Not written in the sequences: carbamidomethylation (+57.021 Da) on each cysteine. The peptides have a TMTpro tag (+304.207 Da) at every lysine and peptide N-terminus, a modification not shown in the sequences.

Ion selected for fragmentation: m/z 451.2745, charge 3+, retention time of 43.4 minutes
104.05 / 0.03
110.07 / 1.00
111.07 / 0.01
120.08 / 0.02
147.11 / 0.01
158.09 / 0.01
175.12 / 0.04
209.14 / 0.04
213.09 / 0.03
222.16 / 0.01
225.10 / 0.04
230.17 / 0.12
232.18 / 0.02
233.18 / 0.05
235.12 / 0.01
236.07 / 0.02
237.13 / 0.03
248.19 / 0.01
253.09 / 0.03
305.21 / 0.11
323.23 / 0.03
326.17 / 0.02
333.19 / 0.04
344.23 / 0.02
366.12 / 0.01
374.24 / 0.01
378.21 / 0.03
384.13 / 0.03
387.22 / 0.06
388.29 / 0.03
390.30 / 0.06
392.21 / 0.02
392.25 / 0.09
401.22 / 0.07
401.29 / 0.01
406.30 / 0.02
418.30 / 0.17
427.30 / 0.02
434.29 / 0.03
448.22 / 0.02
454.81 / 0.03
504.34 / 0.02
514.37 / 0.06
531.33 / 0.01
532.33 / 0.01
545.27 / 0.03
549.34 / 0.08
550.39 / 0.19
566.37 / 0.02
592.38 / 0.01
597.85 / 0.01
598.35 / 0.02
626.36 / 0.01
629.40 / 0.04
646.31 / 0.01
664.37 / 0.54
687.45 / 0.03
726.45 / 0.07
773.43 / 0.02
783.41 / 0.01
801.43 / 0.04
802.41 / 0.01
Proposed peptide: SPHPDILIR (secure, 98%)
Theoretical neutral mass: 1350.7944 Da | Precursor mass error: +5.4 ppm | Explained intensity: 40% | Backbone bonds with an ion: 6 of 8 | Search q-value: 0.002 | Protein match: Dehydrodolichyl diphosphate synthase complex subunit DHDDS (DHDDS, Q86SQ9) | Residues: 197-205 | Organism: Homo sapiens | Precursor neutral mass: 1350.802 Da | Order taken from the database: P2-H3
Assignments:
- 110.07: imm(H)
- 158.09: y1-NH3
- 175.12: y1
- 305.21: intact tag
- 326.17: internal PDI
- 392.25: b1
- 401.29: y3
- 514.37: y4
- 626.36: b3
- 629.40: y5
- 726.45: y6

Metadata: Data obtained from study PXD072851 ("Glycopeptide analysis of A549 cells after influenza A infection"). Sample details: organism: Homo sapiens; influenza A virus; strain: A549; material: cells; fraction: F14. Digest: trypsin. Precursor fragmentation: HCD.